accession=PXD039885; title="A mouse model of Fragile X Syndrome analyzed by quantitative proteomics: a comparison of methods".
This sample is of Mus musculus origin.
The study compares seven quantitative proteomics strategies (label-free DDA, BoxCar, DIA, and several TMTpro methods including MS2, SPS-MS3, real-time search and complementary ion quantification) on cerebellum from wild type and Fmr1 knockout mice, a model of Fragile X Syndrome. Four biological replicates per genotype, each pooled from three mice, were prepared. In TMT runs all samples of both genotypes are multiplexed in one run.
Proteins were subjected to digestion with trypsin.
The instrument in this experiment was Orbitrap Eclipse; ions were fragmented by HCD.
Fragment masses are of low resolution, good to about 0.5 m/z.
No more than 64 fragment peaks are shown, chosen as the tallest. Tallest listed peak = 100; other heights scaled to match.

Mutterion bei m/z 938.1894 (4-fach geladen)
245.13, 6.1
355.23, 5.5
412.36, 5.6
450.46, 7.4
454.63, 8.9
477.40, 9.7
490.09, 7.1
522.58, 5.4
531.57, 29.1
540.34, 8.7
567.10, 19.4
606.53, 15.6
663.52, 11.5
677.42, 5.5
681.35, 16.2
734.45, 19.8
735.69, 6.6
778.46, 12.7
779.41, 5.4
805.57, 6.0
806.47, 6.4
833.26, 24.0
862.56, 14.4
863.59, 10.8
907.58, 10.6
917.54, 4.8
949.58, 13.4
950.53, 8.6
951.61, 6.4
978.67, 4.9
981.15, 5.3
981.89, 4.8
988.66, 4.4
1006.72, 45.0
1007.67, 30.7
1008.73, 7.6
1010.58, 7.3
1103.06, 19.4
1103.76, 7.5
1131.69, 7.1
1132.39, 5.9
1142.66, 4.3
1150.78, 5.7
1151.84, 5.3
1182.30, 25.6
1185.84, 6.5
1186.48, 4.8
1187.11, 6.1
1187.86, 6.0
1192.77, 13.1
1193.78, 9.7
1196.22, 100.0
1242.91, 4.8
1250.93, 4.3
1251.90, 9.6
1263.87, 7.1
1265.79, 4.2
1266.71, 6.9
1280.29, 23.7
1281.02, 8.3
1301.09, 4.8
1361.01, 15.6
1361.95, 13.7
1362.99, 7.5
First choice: [TMTpro]-GDGEDEATAVMGARPAQQDGEPAWGSGAGAGVTSSR
Reliability: secure
Chemical formula: C147[13C]7H242N46[15N]2O59S
Precursor error: -0.6 ppm
Backbone bonds with an ion: 20 of 35
From protein: Reticulon-1 (Rtn1, Q8K0T0)
Precursor neutral mass: 3748.728 Da
Order not shown by the fragments: G1-D2, G3-E4, T8-A9, V10-M11, G12-R14, P15-Q17, Q18-E21, G31-V32, T33-R36
Annotation: y12 (1006.72) | y12 13C (1007.67) | y5-H2O or b8-H2O++ (531.57) | b14++ (833.26) | y8 (734.45) | y6 (606.53) | y15 (1361.01) | y10 (862.56) | y15 13C (1361.95) | y11 (949.58) | y13 (1192.77) | b5 (778.46) | b4 (663.52) | b6 (907.58) | b2 (477.40) | y13 13C (1193.78) | y11 13C (950.53) | y4 (450.46) | y14 (1263.87) | y25++ (1185.84) | y9 (805.57) | b9 (1150.78) | y7 (677.42) | b5 13C (779.41) | b17++ (981.15) | b7 (978.67) | y27++ (1301.09) | y12-H2O (988.66)